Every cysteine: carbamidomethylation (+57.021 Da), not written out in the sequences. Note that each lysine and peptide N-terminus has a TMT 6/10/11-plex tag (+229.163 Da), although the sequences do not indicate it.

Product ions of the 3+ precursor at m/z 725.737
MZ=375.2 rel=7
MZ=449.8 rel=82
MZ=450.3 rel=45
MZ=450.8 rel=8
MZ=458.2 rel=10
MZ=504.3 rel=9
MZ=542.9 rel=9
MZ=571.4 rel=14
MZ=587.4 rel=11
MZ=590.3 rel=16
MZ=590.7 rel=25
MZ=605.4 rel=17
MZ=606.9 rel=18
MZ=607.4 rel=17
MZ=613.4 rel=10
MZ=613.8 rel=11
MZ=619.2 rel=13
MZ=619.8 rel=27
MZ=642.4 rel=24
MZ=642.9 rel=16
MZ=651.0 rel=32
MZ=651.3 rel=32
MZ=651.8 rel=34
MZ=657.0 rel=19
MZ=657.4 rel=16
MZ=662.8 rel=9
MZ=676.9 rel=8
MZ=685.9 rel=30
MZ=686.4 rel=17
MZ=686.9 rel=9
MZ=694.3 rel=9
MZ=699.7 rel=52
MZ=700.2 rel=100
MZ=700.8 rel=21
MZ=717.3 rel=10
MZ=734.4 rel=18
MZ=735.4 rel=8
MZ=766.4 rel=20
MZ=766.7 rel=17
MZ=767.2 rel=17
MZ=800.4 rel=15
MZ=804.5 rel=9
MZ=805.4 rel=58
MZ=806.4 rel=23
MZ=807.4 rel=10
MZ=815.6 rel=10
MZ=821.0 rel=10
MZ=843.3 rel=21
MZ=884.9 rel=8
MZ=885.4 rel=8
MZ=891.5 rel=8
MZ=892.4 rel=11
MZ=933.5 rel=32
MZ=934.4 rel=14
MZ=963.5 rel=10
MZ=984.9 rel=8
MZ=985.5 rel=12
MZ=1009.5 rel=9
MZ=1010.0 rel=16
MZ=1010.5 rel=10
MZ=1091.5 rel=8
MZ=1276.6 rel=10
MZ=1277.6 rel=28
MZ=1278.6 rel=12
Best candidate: KPVDWGAASPAVQ[+0.9840]SFR 90%
Monoisotopic mass: 2174.1890 Da
Share of listed intensity explained: 30%
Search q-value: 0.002
Measured neutral mass: 2174.189 Da
Identified fragments:
MZ=375.2 rel=7 ion=?
MZ=449.8 rel=82 ion=b(4)(2+)
MZ=450.3 rel=45 ion=?
MZ=450.8 rel=8 ion=?
MZ=458.2 rel=10 ion=?
MZ=504.3 rel=9 ion=?
MZ=542.9 rel=9 ion=b(5)(2+)
MZ=571.4 rel=14 ion=b(6)(2+)
MZ=587.4 rel=11 ion=b(1)
MZ=590.3 rel=16 ion=?
MZ=590.7 rel=25 ion=?
MZ=605.4 rel=17 ion=?
MZ=606.9 rel=18 ion=b(7)(2+)
MZ=607.4 rel=17 ion=?
MZ=613.4 rel=10 ion=?
MZ=613.8 rel=11 ion=?
MZ=619.2 rel=13 ion=y(5)-H2O
MZ=619.8 rel=27 ion=?
MZ=642.4 rel=24 ion=b(8)(2+)
MZ=642.9 rel=16 ion=?
MZ=651.0 rel=32 ion=?
MZ=651.3 rel=32 ion=?
MZ=651.8 rel=34 ion=?
MZ=657.0 rel=19 ion=?
MZ=657.4 rel=16 ion=?
MZ=662.8 rel=9 ion=?
MZ=676.9 rel=8 ion=?
MZ=685.9 rel=30 ion=b(9)(2+)
MZ=686.4 rel=17 ion=?
MZ=686.9 rel=9 ion=?
MZ=694.3 rel=9 ion=?
MZ=699.7 rel=52 ion=?
MZ=700.2 rel=100 ion=?
MZ=700.8 rel=21 ion=?
MZ=717.3 rel=10 ion=?
MZ=734.4 rel=18 ion=b(10)(2+)
MZ=735.4 rel=8 ion=?
MZ=766.4 rel=20 ion=?
MZ=766.7 rel=17 ion=?
MZ=767.2 rel=17 ion=?
MZ=800.4 rel=15 ion=?
MZ=804.5 rel=9 ion=?
MZ=805.4 rel=58 ion=y(7)
MZ=806.4 rel=23 ion=y(7) 13C
MZ=807.4 rel=10 ion=?
MZ=815.6 rel=10 ion=?
MZ=821.0 rel=10 ion=?
MZ=843.3 rel=21 ion=?
MZ=884.9 rel=8 ion=?
MZ=885.4 rel=8 ion=?
MZ=891.5 rel=8 ion=?
MZ=892.4 rel=11 ion=y(8)
MZ=933.5 rel=32 ion=?
MZ=934.4 rel=14 ion=?
MZ=963.5 rel=10 ion=y(9)
MZ=984.9 rel=8 ion=?
MZ=985.5 rel=12 ion=?
MZ=1009.5 rel=9 ion=?
MZ=1010.0 rel=16 ion=?
MZ=1010.5 rel=10 ion=?
MZ=1091.5 rel=8 ion=y(11)
MZ=1276.6 rel=10 ion=?
MZ=1277.6 rel=28 ion=y(12)
MZ=1278.6 rel=12 ion=y(12) 13C

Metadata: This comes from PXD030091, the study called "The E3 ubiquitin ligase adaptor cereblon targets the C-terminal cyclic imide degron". The study covers Homo sapiens and Bos taurus. Sample details: material: eye lens; extract: tryptic peptides, high-pH reversed-phase fraction; fraction: 4. The proteins had been digested by trypsin. Measured on Orbitrap Fusion Lumos (CID). The fragment scans are low resolution (about ±0.5 m/z).